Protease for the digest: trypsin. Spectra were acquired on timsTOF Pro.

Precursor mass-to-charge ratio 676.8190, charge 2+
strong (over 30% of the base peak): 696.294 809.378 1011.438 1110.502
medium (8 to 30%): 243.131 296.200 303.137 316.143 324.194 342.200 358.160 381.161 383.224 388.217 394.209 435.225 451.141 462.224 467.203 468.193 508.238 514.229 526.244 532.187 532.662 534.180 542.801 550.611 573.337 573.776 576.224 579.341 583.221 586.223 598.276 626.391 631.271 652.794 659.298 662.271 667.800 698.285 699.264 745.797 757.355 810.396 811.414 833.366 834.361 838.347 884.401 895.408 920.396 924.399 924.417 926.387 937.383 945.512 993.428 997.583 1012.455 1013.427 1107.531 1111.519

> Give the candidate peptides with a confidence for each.
* EIVSDLIDSCMK - confident, 99%

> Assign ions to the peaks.
243.131 b2
324.194 b3-H2O
342.200 b3
381.161 y3
468.193 y4
526.244 b5-H2O
583.221 y5
696.294 y6
809.378 y7
924.417 y8
993.428 y9-H2O
1011.438 y9
1110.502 y10

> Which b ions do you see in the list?
b2 and b3.

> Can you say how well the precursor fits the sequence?
We calculate m/z 676.8254, so the error is -9.5 ppm.

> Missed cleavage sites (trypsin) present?
No site was missed.